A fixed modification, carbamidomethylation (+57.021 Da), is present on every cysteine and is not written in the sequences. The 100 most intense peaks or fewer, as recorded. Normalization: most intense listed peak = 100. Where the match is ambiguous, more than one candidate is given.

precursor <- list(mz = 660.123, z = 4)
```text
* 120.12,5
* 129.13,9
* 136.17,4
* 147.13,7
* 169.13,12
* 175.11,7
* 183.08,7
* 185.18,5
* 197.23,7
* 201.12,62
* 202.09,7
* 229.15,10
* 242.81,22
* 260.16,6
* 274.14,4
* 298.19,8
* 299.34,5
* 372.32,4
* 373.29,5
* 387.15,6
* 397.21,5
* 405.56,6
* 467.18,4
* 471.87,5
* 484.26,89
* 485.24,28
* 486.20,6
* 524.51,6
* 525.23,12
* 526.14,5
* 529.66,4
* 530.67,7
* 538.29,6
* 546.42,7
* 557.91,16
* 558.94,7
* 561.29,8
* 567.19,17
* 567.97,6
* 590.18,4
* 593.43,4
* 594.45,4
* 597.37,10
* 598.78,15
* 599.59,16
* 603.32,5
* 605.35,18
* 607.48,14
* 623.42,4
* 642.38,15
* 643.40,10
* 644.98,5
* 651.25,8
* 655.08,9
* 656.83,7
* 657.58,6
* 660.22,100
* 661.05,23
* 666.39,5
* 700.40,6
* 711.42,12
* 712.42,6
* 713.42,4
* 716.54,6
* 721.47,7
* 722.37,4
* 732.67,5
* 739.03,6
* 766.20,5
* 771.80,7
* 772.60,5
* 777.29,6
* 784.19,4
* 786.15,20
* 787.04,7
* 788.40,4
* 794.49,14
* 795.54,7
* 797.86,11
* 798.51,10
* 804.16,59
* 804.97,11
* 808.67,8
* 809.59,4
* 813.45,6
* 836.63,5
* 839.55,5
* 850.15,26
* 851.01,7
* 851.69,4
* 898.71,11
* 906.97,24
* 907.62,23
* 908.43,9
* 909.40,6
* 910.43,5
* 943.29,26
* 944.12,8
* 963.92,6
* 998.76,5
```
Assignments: y1 (175.11); y2 (274.14); y3 (387.15); y4 (484.26); y4^2+ (242.81); y5 (597.37); y6 (711.42); y7 (839.55); y10^2+ (598.78); y17^2+ (943.29); y22^3+ (804.16); b2 (229.15); b9 (907.62); b12^2+ (603.32); b14^2+ (721.47); a2 (201.12); a3 (298.19); y4 M+1 (485.24); y6 M+1 (712.42); b9 M+1 (908.43)
Shortlist:
* DIPVTVQPGKGIHVVEEQNLPLVR - 99%
PTMs: none
Matched intensity: 36%
Bonds covered: 12 of 23
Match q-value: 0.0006
Neutral mass: 2636.463 Da
Residues the ladder does not order: D1-I2, P3-Q7, P8-G9, K10-I12, H13-V14, V15-E17

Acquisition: Taxonomy: Mus musculus. Conditions of this sample: material: foetal testis; time: embryonic day 16.5; genotype: wild type; treatment: benzonase; extract: anti-HA immunoprecipitation. Protease: trypsin. MS2 spectra: HCD, acquired on Orbitrap Fusion Lumos. The fragment scans are low resolution (about ±0.5 m/z).